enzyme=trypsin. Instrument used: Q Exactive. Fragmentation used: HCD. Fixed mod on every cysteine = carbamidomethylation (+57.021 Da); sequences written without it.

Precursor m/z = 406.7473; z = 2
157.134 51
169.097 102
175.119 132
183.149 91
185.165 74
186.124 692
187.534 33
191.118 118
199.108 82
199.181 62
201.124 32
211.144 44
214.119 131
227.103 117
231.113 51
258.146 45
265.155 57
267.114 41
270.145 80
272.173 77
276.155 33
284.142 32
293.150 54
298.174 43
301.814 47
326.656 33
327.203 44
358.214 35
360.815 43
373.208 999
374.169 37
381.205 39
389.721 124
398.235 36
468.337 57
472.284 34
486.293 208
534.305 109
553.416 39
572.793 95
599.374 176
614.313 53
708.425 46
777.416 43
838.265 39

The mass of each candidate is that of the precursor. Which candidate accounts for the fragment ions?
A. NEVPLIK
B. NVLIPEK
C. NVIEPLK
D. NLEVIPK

Candidate B, NVLIPEK.

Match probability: 0.95
Fragment annotation: 183.149 [int(IP-CO)], 186.124 [a2], 199.108 [int(PE-CO)], 211.144 [int(IP)], 214.119 [b2], 227.103 [int(PE)], 258.146 [y2-H2O], 276.155 [y2], 327.203 [b3], 373.208 [y3], 398.235 [prec-NH3 2+], 486.293 [y4], 599.374 [y5]